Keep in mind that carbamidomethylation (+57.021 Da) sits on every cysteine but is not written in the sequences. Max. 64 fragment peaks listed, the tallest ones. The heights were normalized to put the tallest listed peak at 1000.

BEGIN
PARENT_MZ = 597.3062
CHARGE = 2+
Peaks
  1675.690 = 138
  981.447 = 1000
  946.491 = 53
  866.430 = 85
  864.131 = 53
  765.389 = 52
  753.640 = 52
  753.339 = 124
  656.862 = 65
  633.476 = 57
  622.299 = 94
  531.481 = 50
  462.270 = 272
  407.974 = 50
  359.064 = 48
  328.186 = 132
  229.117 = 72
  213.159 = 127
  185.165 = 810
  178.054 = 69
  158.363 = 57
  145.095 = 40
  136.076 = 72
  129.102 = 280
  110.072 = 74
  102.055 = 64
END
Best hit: VIDLMCPFAK, 0.99
Monoisotopic mass: 1192.5984 Da; Precursor error: -0.5 ppm; Explained intensity: 75%; Taxon: Escherichia coli; Measured neutral mass: 1192.598 Da; Order not fixed by the main ion series: V1-I2, P7-K10
Fragment assignments: y4 (462.270), y5 +C (622.299), y6 +M (753.339), y7 +L (866.430), y8 +D (981.447), b2 +VI (213.159), b3 +D (328.186), y1-18 (129.102), a2 (185.165), int. ID (229.117)

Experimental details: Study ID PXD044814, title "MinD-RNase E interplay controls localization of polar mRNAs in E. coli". The sample derives from Escherichia coli. Experimental condition: strain: chi1488 (minicell-producing); material: minicells (cell poles); extract: anti-GFP pull-down of MS2-GFP-bound RNA, on-bead tryptic digest. The digestion used trypsin. Spectra were acquired on Q Exactive Plus. Fragment m/z values are singly charged equivalents where a charge could be assigned, and as recorded otherwise.